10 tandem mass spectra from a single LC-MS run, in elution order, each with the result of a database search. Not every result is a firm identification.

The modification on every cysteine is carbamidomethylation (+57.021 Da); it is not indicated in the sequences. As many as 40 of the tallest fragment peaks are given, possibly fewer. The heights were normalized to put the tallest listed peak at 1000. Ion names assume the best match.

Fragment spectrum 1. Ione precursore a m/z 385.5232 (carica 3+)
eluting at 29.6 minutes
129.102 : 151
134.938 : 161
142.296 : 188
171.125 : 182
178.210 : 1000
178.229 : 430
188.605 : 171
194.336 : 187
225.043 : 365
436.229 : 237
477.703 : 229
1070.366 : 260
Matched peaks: y3+ 436.23
Best match: KCGMK[+114.0429]NFR [55%]

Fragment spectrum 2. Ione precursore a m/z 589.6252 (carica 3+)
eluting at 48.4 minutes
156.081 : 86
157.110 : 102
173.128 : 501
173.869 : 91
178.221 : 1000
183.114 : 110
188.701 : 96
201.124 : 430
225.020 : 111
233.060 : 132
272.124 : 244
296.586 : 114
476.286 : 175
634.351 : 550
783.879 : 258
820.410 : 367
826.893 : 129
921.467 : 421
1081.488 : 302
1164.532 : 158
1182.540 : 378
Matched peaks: a2+ 173.13, b2-H2O+ 183.11, b2+ 201.12, internal VGD 272.12, y3+ 476.29, y5+ 634.35, y14++ 783.88, y7+ 820.41, y8+ 921.47, y9+ 1081.49, y10-H2O+ 1164.53, y10+ 1182.54
Best match: VTVGDITCTGEGTSK[+114.0429]K [90%]

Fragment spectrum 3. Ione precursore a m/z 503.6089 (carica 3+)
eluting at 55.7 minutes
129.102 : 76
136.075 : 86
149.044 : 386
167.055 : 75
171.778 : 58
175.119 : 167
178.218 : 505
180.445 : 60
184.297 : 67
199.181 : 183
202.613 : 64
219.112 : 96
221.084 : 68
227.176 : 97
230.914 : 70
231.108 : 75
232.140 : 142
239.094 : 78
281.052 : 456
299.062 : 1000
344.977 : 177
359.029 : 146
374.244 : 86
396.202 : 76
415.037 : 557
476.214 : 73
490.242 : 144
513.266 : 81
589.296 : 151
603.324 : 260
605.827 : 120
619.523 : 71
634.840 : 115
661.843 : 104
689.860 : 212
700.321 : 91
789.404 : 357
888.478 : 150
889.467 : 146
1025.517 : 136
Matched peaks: y1+ 175.12, y3+ 490.24, y7++ 513.27, y4+ 603.32, y9-NH3++ 689.86, y5+ 789.40, y6+ 888.48, b6-NH3+ 889.47, y7+ 1025.52
Best match: IQK[+114.0429]HVWLWER [99%]

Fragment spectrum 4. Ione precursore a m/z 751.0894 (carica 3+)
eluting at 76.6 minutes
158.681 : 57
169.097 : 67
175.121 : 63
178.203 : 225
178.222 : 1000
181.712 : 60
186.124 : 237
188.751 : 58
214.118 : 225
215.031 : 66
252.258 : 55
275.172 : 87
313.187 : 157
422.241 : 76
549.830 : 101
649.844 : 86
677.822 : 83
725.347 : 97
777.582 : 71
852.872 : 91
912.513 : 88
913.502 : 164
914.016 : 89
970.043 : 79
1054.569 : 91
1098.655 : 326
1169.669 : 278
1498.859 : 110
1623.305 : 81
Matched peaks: a2+ 186.12, b2+ 214.12, b3+ 313.19, y9++ 549.83, y16++ 913.50, y17++ 970.04, y9+ 1098.66, y13+ 1498.86
Best match: NVVLPTETEVAPAK[+114.0429]DVTLLK [75%]; or NVVLPTETEVAPAKDVTLLK[+114.0429] [15%]

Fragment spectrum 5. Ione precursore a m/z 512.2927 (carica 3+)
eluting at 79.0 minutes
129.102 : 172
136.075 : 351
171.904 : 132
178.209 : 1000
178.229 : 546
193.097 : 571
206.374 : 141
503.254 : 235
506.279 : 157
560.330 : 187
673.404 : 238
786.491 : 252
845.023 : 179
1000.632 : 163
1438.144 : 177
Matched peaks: y1-H2O+ 129.10, Y immonium 136.08, a2+ 193.10, precursor-H2O+++ 506.28, y4+ 560.33, y5+ 673.40, y6+ 786.49, y8+ 1000.63
Best match: GYQSVTLLLLHYK [90%]

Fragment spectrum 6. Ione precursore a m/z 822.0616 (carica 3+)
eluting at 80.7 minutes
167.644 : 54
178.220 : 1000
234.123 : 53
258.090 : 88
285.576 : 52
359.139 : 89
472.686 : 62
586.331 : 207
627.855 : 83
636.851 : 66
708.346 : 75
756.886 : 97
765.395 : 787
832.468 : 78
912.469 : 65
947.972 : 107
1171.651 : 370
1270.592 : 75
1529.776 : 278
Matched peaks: internal PC 258.09, internal PCT 359.14, y9++ 586.33, y10-H2O++ 627.86, y10++ 636.85, y11-NH3++ 708.35, y12-NH3++ 756.89, y12++ 765.40, y7+ 832.47, y9+ 1171.65, y12+ 1529.78
Best match: GDLNDCFIPCTPK[+114.0429]GCLELIK [55%]

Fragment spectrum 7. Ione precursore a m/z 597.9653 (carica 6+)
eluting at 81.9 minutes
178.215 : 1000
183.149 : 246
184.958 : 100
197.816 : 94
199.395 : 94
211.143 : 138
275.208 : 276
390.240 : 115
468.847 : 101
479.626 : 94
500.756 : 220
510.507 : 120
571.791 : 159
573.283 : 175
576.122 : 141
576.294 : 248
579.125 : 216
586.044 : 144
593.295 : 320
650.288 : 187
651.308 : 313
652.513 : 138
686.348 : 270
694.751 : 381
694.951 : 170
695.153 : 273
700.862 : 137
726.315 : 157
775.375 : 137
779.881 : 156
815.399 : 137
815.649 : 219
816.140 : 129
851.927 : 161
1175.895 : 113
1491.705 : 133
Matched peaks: y2+ 275.21, y3+ 390.24, y9++ 500.76, y11++ 593.30, b13-H2O++ 700.86, b15++ 851.93, y31+++ 1175.90
Best match: GGPLDGTYRLIQFHFHWGSLDGQGSEHTVDKK [60%]

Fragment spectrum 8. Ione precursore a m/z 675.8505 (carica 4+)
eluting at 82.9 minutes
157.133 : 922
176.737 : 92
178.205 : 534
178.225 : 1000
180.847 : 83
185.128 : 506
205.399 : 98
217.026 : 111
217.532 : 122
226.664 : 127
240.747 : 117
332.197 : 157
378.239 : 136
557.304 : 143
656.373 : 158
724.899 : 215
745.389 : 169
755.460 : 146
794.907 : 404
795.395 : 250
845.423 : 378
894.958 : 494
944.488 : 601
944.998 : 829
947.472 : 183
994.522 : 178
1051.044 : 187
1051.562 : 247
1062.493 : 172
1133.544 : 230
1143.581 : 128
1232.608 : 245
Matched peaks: a2+ 157.13, b2+ 185.13, y3+ 332.20, y6+ 745.39, y14++ 794.91, b9-H2O+ 795.40, y15++ 845.42, y16++ 894.96, y17++ 944.49, y8+ 947.47, b11-NH3+ 994.52, y19++ 1051.04, y9+ 1062.49, y10+ 1133.54, y11+ 1232.61
Best match: AIADTGANVVVTGGK[+114.0429]VADMALHYANK [90%]

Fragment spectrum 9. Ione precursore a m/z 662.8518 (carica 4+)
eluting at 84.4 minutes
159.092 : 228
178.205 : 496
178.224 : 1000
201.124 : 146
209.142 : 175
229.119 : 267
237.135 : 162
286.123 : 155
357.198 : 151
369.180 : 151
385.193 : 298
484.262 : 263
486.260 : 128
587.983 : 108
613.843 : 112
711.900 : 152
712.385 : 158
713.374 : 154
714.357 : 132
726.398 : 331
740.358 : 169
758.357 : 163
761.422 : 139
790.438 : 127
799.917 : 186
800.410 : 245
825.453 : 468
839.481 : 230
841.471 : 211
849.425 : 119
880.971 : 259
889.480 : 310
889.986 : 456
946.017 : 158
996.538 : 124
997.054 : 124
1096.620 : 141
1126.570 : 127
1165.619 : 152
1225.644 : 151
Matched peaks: W immonium 159.09, a2+ 209.14, b2+ 237.14, b6-H2O+ 740.36, b6+ 758.36, y12++ 761.42, y13++ 825.45, y14-NH3++ 880.97, y14++ 889.48, y14++ M+1 889.99, y15++ 946.02, y16++ 996.54, y9+ 1165.62
Best match: HVFSWTLQQVTRPWLSQHLER [90%]

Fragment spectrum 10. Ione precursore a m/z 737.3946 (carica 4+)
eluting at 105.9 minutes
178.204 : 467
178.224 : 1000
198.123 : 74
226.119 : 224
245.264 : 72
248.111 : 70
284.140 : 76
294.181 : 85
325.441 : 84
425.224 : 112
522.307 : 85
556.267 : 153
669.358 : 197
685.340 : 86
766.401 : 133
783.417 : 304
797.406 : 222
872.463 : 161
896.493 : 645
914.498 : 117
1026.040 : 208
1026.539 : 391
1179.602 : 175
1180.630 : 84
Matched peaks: internal PQ-CO 198.12, internal PQ 226.12, internal PW 284.14, y2+ 294.18, y3+ 425.22, b4+ 522.31, y4+ 556.27, y5+ 669.36, b6-NH3+ 766.40, b6+ 783.42, y6+ 797.41, b7+ 896.49, b16++ 1026.04, b16++ M+1 1026.54, y9+ 1179.60
Best match: KFVFFNIPQIQYKNPWVQIMMFK [90%]

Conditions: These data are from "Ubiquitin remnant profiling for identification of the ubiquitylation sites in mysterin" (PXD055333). In terms of species, the sample is from Homo sapiens. Sample details: strain: HEK293T; material: cells; genotype: mysterin RING finger and RZ finger mutant (H4014N/H4509A) overexpression; extract: K-ε-GG ubiquitin remnant peptide enrichment. Proteins were digested with trypsin. Mass spectrometer: Orbitrap Fusion Lumos. Fragmentation method: HCD.